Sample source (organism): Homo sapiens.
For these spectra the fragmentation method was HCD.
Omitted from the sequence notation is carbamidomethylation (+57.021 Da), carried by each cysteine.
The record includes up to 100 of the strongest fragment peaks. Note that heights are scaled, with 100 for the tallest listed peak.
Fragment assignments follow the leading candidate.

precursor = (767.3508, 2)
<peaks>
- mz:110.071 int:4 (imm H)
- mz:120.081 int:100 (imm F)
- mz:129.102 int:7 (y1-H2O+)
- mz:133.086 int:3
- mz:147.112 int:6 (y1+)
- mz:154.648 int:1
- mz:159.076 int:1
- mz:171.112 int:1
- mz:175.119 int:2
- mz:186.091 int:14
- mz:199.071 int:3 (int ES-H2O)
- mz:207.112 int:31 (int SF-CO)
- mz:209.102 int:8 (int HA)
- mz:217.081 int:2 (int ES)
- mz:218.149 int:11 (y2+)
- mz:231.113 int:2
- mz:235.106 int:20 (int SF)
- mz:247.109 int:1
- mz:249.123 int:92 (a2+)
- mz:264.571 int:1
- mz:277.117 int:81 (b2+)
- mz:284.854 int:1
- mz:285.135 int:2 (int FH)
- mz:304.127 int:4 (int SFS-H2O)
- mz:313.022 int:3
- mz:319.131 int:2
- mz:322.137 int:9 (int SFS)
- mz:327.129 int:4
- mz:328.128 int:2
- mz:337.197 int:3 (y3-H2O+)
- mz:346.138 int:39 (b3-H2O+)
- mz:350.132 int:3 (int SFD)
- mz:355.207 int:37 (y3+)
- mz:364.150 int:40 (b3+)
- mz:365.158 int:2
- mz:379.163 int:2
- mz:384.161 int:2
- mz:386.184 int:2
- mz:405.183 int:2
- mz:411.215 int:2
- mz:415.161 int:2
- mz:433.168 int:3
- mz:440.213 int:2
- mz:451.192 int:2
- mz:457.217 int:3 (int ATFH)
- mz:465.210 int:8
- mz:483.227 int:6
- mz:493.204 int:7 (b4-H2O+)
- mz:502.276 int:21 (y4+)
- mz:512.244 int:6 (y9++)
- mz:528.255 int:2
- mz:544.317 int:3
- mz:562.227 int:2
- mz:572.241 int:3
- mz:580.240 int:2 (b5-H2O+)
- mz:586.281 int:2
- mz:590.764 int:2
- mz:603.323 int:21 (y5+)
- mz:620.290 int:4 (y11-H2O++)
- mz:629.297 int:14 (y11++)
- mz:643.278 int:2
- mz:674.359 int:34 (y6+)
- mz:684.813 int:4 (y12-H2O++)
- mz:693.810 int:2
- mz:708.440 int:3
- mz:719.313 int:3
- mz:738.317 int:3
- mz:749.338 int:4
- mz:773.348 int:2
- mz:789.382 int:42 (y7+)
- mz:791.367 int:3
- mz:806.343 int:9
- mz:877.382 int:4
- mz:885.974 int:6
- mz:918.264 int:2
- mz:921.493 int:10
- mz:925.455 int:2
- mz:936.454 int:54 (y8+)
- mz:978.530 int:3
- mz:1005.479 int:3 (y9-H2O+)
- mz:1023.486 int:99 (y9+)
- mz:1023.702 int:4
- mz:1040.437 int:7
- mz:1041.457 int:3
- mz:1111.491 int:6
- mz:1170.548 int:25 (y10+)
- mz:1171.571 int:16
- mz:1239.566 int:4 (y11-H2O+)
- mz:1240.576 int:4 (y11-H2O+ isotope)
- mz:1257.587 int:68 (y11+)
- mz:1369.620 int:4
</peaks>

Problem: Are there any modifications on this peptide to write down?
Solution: No, there is none to report.

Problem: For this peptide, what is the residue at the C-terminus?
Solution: K (lysine).

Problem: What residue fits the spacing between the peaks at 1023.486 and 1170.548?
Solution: The spacing of 147.062 matches phenylalanine (F), whose residue mass is 147.068.

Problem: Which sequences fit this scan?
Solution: FESFSFDATFHAK
Posterior probability: 0.99
Also possible: none close

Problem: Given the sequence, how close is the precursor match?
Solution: Calculation gives m/z 767.3541, hence an error of -4.3 ppm.